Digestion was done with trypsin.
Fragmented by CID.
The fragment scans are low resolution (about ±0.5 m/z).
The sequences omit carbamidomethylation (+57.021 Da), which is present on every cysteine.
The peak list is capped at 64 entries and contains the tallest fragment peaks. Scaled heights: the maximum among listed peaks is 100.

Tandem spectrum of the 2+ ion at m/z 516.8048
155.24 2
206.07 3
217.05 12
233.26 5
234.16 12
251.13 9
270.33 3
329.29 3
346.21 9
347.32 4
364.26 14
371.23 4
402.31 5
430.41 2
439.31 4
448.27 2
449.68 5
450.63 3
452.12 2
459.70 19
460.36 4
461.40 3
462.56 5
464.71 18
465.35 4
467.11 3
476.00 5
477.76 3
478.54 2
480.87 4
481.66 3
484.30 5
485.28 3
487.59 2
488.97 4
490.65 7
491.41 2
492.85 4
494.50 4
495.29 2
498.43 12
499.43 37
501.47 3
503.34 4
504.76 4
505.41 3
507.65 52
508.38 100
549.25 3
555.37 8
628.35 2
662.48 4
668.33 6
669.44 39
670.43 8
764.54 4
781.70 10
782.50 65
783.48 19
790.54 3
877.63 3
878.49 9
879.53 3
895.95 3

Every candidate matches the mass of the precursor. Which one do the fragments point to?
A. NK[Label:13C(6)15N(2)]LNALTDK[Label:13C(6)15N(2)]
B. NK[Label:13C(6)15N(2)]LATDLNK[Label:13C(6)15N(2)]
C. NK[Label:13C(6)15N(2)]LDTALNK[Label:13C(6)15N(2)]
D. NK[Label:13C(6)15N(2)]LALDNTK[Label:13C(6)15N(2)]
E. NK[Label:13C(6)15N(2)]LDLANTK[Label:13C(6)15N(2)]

A

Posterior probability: 0.99
Fragment annotation: 155.24 y1; 233.26 b2-H2O; 234.16 b2-NH3; 251.13 b2; 346.21 b3-H2O; 364.26 b3; 371.23 y3; 459.70 y8 2+; 484.30 y4; 507.65 precursor-H2O 2+; 549.25 b5; 555.37 y5; 662.48 b6; 669.44 y6; 670.43 y6 isotope; 764.54 y7-H2O; 782.50 y7; 783.48 y7 isotope; 878.49 b8; 879.53 b8 isotope